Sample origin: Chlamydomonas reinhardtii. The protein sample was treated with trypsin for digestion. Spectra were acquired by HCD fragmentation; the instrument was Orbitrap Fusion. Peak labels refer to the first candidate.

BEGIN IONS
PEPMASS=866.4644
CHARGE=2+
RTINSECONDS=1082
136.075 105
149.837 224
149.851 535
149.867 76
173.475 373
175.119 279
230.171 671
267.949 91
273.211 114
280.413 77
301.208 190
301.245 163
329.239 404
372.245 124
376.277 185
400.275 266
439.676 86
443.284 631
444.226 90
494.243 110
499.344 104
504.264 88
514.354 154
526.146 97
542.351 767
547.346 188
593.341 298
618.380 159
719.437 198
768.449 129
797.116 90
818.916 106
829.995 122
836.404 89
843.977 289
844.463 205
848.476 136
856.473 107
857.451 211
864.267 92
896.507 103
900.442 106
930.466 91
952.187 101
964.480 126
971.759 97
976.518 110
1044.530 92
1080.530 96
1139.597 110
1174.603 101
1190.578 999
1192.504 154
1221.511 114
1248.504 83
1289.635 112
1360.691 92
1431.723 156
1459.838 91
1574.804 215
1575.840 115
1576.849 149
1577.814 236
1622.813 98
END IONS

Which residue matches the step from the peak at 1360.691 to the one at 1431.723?
The match is alanine (A): gap 71.032, residue mass 71.037.

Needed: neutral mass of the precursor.
That works out to 1730.914 Da: (m/z − 1.00728) × 2.

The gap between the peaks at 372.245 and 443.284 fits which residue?
Difference 71.039, in line with alanine (A) (residue mass 71.037).

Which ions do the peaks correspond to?
175.119: y1+; 593.341: y5+; 964.480: y8+; 1190.578: y10+; 1360.691: y12+; 1431.723: y13+; 301.208: b1+; 372.245: b2+; 443.284: b3+; 542.351: b4+; 768.449: b6+; 896.507: b7+; 1139.597: b9+; 273.211: a1+; 514.354: a4+; 230.171: intact tag

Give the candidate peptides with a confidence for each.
{"[+229.1629]-AAAVPEQQDAFISR": 0.99}

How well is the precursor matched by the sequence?
Error in ppm: -0.7 (calculated m/z 866.4650).

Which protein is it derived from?
Dynein axonemal intermediate chain 4 (BOP5, Q5XPS1), residues 847 to 860.

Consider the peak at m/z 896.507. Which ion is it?
Peak m/z 896.507 -> b7+: the first 7 residues (AAAVPEQ), charge 1+.